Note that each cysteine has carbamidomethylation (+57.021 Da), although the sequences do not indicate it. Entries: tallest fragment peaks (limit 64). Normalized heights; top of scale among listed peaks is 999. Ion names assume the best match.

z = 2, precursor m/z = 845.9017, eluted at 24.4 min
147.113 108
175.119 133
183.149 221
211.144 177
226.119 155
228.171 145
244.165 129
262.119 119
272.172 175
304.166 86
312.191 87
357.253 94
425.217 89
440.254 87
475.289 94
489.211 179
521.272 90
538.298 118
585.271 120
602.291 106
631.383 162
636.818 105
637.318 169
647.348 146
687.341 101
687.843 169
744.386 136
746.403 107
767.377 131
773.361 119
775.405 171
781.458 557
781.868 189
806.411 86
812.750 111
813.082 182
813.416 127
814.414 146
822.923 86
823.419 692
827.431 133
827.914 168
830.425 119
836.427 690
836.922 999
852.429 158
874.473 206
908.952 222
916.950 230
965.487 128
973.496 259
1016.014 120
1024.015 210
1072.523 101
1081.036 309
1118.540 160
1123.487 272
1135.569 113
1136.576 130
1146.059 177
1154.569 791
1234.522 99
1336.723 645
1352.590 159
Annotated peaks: none
Shortlist: unassigned

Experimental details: The sample was obtained from Arabidopsis thaliana. The study follows total protein levels in Arabidopsis seeds at five physiological stages of germination: dry seed and 6, 26, 48 and 72 hours after imbibition, each in three biological replicates. The proteome was compared with total and polysome-associated mRNA from the same extracts to test whether changes in polysome association precede changes in protein abundance. Sample details: strain: Columbia-0; material: germinating seeds; genotype: wild type; extract: total protein, chloroform/methanol precipitation, tryptic digest. Cleavage enzyme: trypsin. Fragmentation: HCD; instrument: Q Exactive HF.